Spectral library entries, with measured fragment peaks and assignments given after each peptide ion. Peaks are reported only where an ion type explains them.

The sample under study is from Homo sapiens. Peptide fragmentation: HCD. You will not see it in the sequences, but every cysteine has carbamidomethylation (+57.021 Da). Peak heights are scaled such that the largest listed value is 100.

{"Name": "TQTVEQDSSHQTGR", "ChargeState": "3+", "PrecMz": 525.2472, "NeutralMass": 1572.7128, "mz_array": [101.072, 102.056, 110.072, 173.129, 175.120, 201.124, 202.120, 212.104, 213.088, 229.120, 230.115, 232.142, 240.099, 258.110, 299.658, 313.153, 331.163, 333.190, 386.690, 444.201, 461.250, 499.226, 508.233, 519.577, 563.750, 572.755, 598.310, 622.289, 663.807, 672.814, 685.341, 728.333, 772.373, 887.401, 998.437, 1015.458, 1144.505], "intensity_array": [23, 10, 30, 88, 13, 45, 12, 20, 11, 10, 100, 13, 14, 10, 21, 11, 12, 34, 29, 15, 38, 42, 23, 12, 74, 82, 27, 49, 14, 75, 21, 17, 33, 49, 9, 34, 45], "ion": ["imm. Q", "imm. E", "imm. H", "internal-TV-CO", "y1", "internal-TV", "a2", "b2-H2O", "b2-NH3", "internal-VE", "b2", "y2", "internal-EQ-H2O", "internal-EQ", "y5++", "b3-H2O", "b3", "y3", "y7++", "y8++", "y4", "y9-H2O++", "y9++", "precursor-NH3+++", "y10-H2O++", "y10++", "y5", "y11++", "y12-H2O++", "y12++", "y6", "y13-NH3++", "y7", "y8", "y9-NH3", "y9", "y10"]}
P(correct): 0.99